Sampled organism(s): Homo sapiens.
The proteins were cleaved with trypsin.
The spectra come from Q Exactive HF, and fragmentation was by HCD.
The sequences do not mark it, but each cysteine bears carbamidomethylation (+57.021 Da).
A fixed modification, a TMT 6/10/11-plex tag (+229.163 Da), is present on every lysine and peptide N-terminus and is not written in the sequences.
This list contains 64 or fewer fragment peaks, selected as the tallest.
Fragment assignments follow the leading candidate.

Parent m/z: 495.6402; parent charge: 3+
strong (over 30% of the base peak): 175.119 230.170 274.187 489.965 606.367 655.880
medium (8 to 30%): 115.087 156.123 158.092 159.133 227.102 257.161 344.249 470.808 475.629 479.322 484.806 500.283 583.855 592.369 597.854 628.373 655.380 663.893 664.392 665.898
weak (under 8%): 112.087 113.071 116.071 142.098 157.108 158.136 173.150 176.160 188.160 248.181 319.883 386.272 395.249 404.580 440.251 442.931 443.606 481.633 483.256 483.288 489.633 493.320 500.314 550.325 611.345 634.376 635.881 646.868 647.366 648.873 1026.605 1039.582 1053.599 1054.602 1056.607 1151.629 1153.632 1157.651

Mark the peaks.
274.19: y2, 175.12: y1, 230.17: whole tag, 489.97: p-NH3^3+, 606.37: b6^2+, 597.85: b6-NH3^2+, 628.37: b3, 484.81: b4-NH3^2+, 158.09: y1-NH3, 500.28: y4, 227.10: int. PE, 257.16: y2-NH3, 611.35: b3-NH3, 500.31: b2, 112.09: imm. R-NH3, 493.32: b4^2+, 157.11: y1-H2O, 550.33: y7^2+, 386.27: b1, 483.29: b2-NH3, 489.63: p-H2O^3+, 483.26: y4-NH3

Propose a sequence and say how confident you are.
RNQKPEVR (near certain)

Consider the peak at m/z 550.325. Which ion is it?
m/z 550.325 is y7^2+: the last 7 residues (NQKPEVR), charge 2+.

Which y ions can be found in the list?
y1, y2, y4 and y7.

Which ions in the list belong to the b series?
b1, b2, b3, b4 and b6.

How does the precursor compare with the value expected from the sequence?
The calculated m/z is 495.6402, so the error is -0.1 ppm.